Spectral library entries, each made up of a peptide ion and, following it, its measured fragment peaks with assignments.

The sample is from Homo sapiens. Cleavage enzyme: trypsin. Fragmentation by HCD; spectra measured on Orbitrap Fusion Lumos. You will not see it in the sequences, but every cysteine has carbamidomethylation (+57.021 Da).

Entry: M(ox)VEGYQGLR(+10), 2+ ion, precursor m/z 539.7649
#1 110.0715 [30]
#2 115.0215 [34]
#3 127.0866 [30]
#4 129.1027 [25]
#5 136.0761 [69] = imm Y
#6 137.1172 [36]
#7 155.1183 [151]
#8 160.0431 [34]
#9 171.1128 [26] = int GL
#10 173.0925 [37]
#11 175.1195 [42]
#12 180.1025 [161]
#13 183.1137 [37] = b2-64
#14 185.1278 [107] = y1
#15 197.1290 [44]
#16 219.1169 [652] = a2
#17 230.0796 [27]
#18 247.1118 [194] = b2
#19 261.1270 [33]
#20 280.0681 [92]
#21 286.1773 [35]
#22 312.1570 [48] = b3-64
#23 321.2393 [32]
#24 339.6827 [26]
#25 355.2345 [119] = y3
#26 376.1554 [94] = b3
#27 389.1886 [29]
#28 453.2673 [27]
#29 466.2661 [31] = y4-17
#30 471.2413 [155]
#31 483.2935 [102] = y4
#32 486.2562 [45]
#33 498.7610 [50]
#34 507.2852 [31]
#35 507.7704 [173] = prec-64(2+)
#36 530.2710 [28]
#37 530.7753 [29]
#38 531.2648 [45]
#39 567.3011 [37]
#40 576.3117 [87]
#41 615.2990 [41]
#42 646.3583 [85] = y5
#43 678.3536 [55]
#44 679.3605 [61]
#45 684.3885 [36]
#46 685.3807 [65]
#47 689.3958 [87]
#48 702.3754 [30]
#49 703.3781 [566] = y6
#50 778.3610 [66]
#51 792.4493 [32]
#52 795.3993 [32]
#53 800.4244 [31]
#54 805.3905 [50]
#55 814.4114 [106] = y7-18
#56 817.4554 [218]
#57 831.4200 [65]
#58 832.4215 [1000] = y7
#59 836.4061 [28]
#60 907.4052 [33]
#61 931.4880 [144] = y8
#62 940.4854 [26]
#63 941.4736 [335]
#64 964.4304 [87]
Est. probability: 99%

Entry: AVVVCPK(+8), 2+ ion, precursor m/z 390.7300
#1 110.0709 [51]
#2 119.0488 [59]
#3 120.0805 [79]
#4 129.1018 [194]
#5 130.0859 [76]
#6 133.0425 [57] = imm C(cam)
#7 136.0754 [1000]
#8 137.1032 [74]
#9 137.1161 [128] = y1-18
#10 143.1176 [417] = a2
#11 146.0596 [45]
#12 147.0435 [38]
#13 147.1125 [106]
#14 149.0230 [868]
#15 155.1267 [154] = y1
#16 158.0922 [29]
#17 163.0865 [33]
#18 167.0336 [96]
#19 171.1125 [127] = b2
#20 171.1489 [66]
#21 174.0547 [109]
#22 175.1186 [85]
#23 185.0915 [31]
#24 185.1271 [49]
#25 186.0874 [41]
#26 191.0809 [25]
#27 199.1443 [39]
#28 207.1128 [27]
#29 215.1385 [26]
#30 226.1635 [90]
#31 228.0984 [32]
#32 233.0919 [108]
#33 234.1693 [43] = y2-18
#34 240.1337 [36]
#35 244.1297 [25]
#36 244.1663 [29]
#37 252.1796 [315] = y2
#38 254.1864 [84]
#39 260.1056 [27]
#40 261.0865 [39]
#41 278.1137 [58]
#42 282.1814 [68]
#43 288.0984 [27]
#44 305.1246 [67]
#45 313.1966 [143]
#46 334.1350 [35]
#47 359.1753 [47] = int VVC
#48 374.1465 [33]
#49 412.2107 [197] = y3
#50 448.2542 [32]
#51 468.2349 [39]
#52 486.2454 [96]
#53 488.2898 [28]
#54 499.3222 [32]
#55 503.2719 [54]
#56 511.2803 [123] = y4
#57 522.2709 [38]
#58 569.3205 [25]
#59 593.3056 [27]
#60 600.2885 [79]
#61 608.3784 [52]
#62 610.3482 [277] = y5
#63 617.3160 [172]
#64 707.4467 [61]
Est. probability: 99%